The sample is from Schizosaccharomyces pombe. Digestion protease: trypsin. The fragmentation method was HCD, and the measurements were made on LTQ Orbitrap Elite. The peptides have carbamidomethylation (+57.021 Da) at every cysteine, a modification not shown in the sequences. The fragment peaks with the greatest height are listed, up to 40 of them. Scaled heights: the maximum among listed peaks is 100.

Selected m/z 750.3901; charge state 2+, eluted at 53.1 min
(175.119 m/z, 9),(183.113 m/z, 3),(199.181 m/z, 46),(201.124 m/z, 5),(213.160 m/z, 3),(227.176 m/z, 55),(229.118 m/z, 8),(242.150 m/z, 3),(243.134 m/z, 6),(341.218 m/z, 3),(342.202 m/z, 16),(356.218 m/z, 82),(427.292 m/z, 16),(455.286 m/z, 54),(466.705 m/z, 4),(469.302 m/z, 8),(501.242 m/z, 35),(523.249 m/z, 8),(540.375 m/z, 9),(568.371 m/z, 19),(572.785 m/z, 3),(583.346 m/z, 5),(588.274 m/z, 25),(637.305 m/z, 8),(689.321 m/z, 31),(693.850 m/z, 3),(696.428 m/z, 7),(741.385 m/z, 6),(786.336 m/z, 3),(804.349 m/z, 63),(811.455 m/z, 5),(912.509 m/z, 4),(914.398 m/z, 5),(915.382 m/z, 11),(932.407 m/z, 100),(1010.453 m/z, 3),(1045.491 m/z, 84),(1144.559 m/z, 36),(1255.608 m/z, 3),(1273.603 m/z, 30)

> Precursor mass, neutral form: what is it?
In daltons, 1498.766, from (m/z − 1.00728) × 2.

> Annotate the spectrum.
175.12 y1 +R
501.24 y4 +PND
588.27 y5 +S
689.32 y6 +T
804.35 y7 +D
932.41 y8 +Q
466.71 y8++
1045.49 y9 +L
523.25 y9++
1144.56 y10 +V
572.79 y10++
1273.60 y11 +E
637.31 y11++
693.85 y12++ +L
227.18 b2 +LL
356.22 b3 +E
455.29 b4 +V
568.37 b5 +L
696.43 b6 +Q
811.46 b7 +D
912.51 b8 +T
786.34 y7-H2O
914.40 y8-H2O
915.38 y8-NH3
199.18 a2
427.29 a4
540.38 a5
741.39 p-H2O++
201.12 EV-CO internal
213.16 VL internal
229.12 EV internal
242.15 LQ internal
243.13 LE internal
341.22 VLQ internal
342.20 LEV internal

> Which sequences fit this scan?
LLEVLQDTSPNDR [99%]